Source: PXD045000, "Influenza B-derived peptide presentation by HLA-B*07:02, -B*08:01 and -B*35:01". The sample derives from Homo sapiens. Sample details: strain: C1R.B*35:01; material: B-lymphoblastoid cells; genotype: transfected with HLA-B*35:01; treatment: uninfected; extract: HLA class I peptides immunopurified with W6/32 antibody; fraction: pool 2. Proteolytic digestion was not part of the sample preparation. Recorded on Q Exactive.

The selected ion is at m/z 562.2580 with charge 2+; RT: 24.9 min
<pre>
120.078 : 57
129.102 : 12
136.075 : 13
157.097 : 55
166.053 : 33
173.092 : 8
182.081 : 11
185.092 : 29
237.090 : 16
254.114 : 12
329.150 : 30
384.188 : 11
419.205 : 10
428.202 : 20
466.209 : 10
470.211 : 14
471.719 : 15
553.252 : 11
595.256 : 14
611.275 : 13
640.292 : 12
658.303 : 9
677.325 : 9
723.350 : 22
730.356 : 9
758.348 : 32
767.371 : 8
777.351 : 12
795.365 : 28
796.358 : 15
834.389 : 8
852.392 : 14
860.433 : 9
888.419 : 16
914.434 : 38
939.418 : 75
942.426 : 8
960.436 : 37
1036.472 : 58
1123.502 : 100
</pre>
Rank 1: SPSEKEHFY, probability 0.99
Mods: none
Elemental formula: C51H70N12O17
Mass error: +2.9 ppm
Cleavages seen: 8 of 8
From protein: Non-receptor tyrosine-protein kinase TYK2 (TYK2, P29597)
Residues: 819-827
Protein's organism: Homo sapiens
Precursor neutral mass: 1122.501 Da
Residues the ladder does not order: none
Fragment matches: 182.081 is y1 +Y, 329.150 is y2 +F, 466.209 is y3 +H, 595.256 is y4 +E, 723.350 is y5 +K, 852.392 is y6 +E, 939.418 is y7 +S, 470.211 is y7²⁺, 1036.472 is y8 +P, 185.092 is b2 +SP, 658.303 is b6, 795.365 is b7 +H, 942.426 is b8 +F, 471.719 is b8²⁺, 834.389 is y6-H2O, 254.114 is b3-H2O, 640.292 is b6-H2O, 777.351 is b7-H2O, 157.097 is a2, 767.371 is a7, 914.434 is a8, 553.252 is precursor-H2O²⁺, 1123.502 is precursor, 120.078 is immonium F, 136.075 is immonium Y